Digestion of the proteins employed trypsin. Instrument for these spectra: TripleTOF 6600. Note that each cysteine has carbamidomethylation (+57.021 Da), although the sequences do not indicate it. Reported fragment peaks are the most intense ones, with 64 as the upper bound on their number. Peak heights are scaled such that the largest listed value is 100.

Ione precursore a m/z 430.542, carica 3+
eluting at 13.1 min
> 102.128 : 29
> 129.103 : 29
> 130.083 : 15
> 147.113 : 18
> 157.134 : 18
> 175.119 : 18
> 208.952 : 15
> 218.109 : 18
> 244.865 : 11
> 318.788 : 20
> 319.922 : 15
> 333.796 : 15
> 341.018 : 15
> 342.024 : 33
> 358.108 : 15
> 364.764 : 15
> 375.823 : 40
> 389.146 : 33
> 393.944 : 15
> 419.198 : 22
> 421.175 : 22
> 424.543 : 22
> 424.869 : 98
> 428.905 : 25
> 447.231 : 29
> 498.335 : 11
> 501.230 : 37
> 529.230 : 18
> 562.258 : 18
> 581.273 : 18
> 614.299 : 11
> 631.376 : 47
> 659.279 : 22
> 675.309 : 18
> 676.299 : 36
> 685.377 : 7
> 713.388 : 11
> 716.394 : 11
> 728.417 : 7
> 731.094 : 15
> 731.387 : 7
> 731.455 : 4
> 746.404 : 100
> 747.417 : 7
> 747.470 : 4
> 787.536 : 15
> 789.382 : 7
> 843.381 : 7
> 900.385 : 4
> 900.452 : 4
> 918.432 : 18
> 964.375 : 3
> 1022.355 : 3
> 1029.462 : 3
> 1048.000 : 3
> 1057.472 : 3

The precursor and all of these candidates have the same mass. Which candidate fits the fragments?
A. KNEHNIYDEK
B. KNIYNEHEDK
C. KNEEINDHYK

Pick C, KNEEINDHYK. How many b and y ions does each candidate match? 3 for A, 2 for B and 9 for C.

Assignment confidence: 99%
Fragment annotation: p-NH3+++ at 424.869, b4+ at 501.230, y5+ at 676.299, y1-H2O+ at 129.103, y3+ at 447.231, p-H2O+++ at 424.543, y5-NH3+ at 659.279, y1+ at 147.113, y4+ at 562.258, y9++ at 581.273, y7+ at 918.432, y6+ at 789.382, b7+ at 843.381, y8-H2O+ at 1029.462